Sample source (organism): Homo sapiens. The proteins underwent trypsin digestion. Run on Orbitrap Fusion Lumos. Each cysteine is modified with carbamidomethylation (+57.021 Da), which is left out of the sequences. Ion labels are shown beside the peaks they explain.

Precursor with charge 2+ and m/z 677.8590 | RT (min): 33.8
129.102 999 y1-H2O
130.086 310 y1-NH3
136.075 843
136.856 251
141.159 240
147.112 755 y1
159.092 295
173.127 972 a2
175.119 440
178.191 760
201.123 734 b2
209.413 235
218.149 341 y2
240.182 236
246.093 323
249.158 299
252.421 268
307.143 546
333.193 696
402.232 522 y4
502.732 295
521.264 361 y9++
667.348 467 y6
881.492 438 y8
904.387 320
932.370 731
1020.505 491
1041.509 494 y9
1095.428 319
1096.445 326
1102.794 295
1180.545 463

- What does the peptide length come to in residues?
  It contains 12 residues.

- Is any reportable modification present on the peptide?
  No, none to report.

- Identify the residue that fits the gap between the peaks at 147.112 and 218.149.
  A difference of 71.037 is observed; it matches alanine (A), residue mass 71.037.

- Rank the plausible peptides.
  SIICTIHQPSAK
Probability: 99%

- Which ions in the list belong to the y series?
  y1, y2, y4, y6, y8 and y9.